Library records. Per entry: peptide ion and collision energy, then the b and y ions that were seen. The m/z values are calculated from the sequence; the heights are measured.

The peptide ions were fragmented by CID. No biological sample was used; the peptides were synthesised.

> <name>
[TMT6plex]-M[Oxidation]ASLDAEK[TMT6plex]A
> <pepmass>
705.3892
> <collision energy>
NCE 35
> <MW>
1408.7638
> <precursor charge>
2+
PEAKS
377.206,8 (b1)
447.313,31 (y2)
448.243,8 (b2)
517.290,1 (y8^2)
535.275,5 (b3)
576.355,8 (y3)
647.393,100 (y4)
648.359,32 (b4)
660.865,20 (b8^2)
762.419,17 (y5)
763.386,55 (b5)
834.423,4 (b6)
875.504,10 (y6)
962.536,16 (y7)
963.465,20 (b7)
1033.573,23 (y8)

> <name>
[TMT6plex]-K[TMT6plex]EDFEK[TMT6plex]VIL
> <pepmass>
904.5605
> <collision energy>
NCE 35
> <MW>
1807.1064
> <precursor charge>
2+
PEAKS
554.308,1 (b5^2)
587.428,8 (b1)
701.512,12 (y4)
716.471,9 (b2)
732.937,68 (b6^2)
782.471,100 (b7^2)
830.555,7 (y5)
831.498,44 (b3)
839.013,86 (b8^2)
977.623,30 (y6)
978.566,15 (b4)
1092.650,6 (y7)
1107.609,14 (b5)
1221.693,6 (y8)

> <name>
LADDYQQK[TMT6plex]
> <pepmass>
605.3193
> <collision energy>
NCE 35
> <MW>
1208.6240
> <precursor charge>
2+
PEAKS
185.128,2 (b2)
300.155,6 (b3)
376.276,88 (y1)
398.232,6 (y4^2)
415.182,19 (b4)
455.745,4 (y5^2)
504.334,100 (y2)
513.259,32 (y6^2)
548.777,13 (y7^2)
578.246,40 (b5)
632.393,68 (y3)
706.304,28 (b6)
795.456,22 (y4)
834.363,23 (b7)
910.483,7 (y5)
1025.510,11 (y6)

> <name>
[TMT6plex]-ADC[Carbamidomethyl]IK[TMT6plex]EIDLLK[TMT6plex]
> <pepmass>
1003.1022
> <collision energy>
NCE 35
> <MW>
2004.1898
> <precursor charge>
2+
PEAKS
301.207,2 (b1)
376.276,30 (y1)
416.234,20 (b2)
489.360,12 (y2)
523.807,1 (b5^2)
576.265,7 (b3)
588.328,5 (b6^2)
602.444,86 (y3)
644.870,2 (b7^2)
658.931,5 (y7^2)
689.349,7 (b4)
702.384,46 (b8^2)
715.473,7 (y8^2)
717.471,18 (y4)
758.926,22 (b9^2)
795.489,97 (y9^2)
815.468,12 (b10^2)
830.555,21 (y5)
853.002,18 (y10^2)
959.597,27 (y6)
1046.607,13 (b5)
1175.649,26 (b6)
1288.734,15 (b7)
1316.855,14 (y7)
1403.760,100 (b8)
1429.939,4 (y8)
1516.844,14 (b9)
1589.970,16 (y9)
1629.929,19 (b10)
1704.997,4 (y10)